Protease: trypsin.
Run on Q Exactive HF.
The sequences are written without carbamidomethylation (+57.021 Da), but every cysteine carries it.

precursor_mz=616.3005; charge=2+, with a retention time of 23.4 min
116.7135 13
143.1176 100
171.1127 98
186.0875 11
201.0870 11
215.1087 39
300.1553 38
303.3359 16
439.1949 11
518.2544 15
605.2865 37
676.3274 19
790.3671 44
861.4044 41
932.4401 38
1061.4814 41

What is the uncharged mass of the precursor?
Mass (neutral) 1230.586 Da, computed as (m/z − 1.00728) × 2.

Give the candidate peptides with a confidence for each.
AVEAANASGDAQK
Match probability: 0.99
Alternative assignments: nothing close

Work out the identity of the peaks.
| m/z | ion |
|---|---|
| 143.1176 | a2 |
| 171.1127 | b2 |
| 186.0875 | internal AN |
| 201.0870 | internal EA |
| 300.1553 | b3 |
| 518.2544 | y5 |
| 605.2865 | y6 |
| 676.3274 | y7 |
| 790.3671 | y8 |
| 861.4044 | y9 |
| 932.4401 | y10 |
| 1061.4814 | y11 |

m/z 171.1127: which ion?
The peak at m/z 171.1127 is the ion b2, which here means the first 2 residues (AV), charge 1+.

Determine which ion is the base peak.
The signal at m/z 143.1176 corresponds to a2, namely the first 2 residues (AV), charge 1+, minus CO.